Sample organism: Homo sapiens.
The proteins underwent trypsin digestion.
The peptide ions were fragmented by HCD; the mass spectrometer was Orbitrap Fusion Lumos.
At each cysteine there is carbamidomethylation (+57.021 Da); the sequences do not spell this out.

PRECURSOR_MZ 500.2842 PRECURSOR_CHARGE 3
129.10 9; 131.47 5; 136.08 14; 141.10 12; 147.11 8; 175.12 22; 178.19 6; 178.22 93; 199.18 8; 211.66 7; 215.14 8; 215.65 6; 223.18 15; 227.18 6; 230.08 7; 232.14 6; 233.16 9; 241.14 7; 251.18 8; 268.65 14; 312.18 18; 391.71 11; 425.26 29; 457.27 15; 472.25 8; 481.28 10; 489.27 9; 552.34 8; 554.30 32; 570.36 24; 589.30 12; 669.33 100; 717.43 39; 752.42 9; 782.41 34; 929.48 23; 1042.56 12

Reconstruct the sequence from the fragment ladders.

The 3+ precursor at m/z 500.2842 corresponds to a neutral mass of 1497.831 Da.

The y series is read from the C-terminus and starts from water plus a proton (19.018):
y1 175.12: +156.10 = R
y2 312.18: +137.06 = H
y3 425.26: +113.08 = L/I
y4 554.30: +129.04 = E
y5 669.33: +115.03 = D
y6 782.41: +113.08 = L/I
y7 929.48: +147.07 = F
y8 1042.56: +113.08 = L/I
Remaining mass between the last y ion and MH+: 456.28 = a gap that this step does not resolve

b-ion series, N-terminus onward, starting at 1.007 (a proton):
b? 457.27: +456.26 = a gap that this step does not resolve
b? 570.36: +113.09 = L/I
b? 717.43: +147.07 = F

Sequence with mass gaps: <gap 456.26>LFLDELHR. L is written for L/I.

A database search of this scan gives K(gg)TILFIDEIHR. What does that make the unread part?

The gap of 456.26 is K(gg)TI, calculated 456.270.
Calculated mass 1497.830 Da; observed 1497.831 Da.

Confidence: very high, 99%
Assignments: 175.12 y1, 199.18 internal-IL-28, 215.14 internal-TI, 227.18 internal-IL, 268.65 y4-18^2, 312.18 y2, 391.71 y6^2, 425.26 y3, 457.27 b3, 489.27 internal-LFID, 552.34 b4-18, 554.30 y4, 570.36 b4, 669.33 y5, 717.43 b5, 782.41 y6, 929.48 y7, 1042.56 y8